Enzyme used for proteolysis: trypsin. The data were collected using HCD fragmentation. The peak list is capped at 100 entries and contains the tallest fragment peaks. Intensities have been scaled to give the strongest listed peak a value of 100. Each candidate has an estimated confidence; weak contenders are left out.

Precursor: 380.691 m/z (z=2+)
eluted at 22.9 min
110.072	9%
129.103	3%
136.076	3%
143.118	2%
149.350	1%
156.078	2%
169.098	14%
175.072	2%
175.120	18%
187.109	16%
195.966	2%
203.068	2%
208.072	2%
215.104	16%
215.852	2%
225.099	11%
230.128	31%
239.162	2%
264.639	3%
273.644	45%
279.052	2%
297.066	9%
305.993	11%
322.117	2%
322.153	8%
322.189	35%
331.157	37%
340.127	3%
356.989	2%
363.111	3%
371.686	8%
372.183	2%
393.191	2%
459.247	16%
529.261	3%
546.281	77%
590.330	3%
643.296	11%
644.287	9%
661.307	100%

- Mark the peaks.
  175.120  y1+
322.189  y2+
459.247  y3+
546.281  y4+
273.644  y4++
661.307  y5+
331.157  y5++
215.104  b2+
264.639  y4-H2O++
643.296  y5-H2O+
644.287  y5-NH3+
322.153  y5-H2O++
187.109  a2+
371.686  p-H2O++
372.183  p-NH3++
175.072  int(DS-CO)
203.068  int(DS)
225.099  int(SH)
322.117  int(DSH-H2O)
340.127  int(DSH)
110.072  immonium H

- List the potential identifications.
  VDSHFR, secure

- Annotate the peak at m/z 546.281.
  The ion at m/z 546.281 is y4+, corresponding to the last 4 residues (SHFR), charge 1+.

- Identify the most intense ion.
  The annotation at m/z 661.307 is y5+, which stands for the last 5 residues (DSHFR), charge 1+.

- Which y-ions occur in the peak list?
  y1, y2, y3, y4 and y5.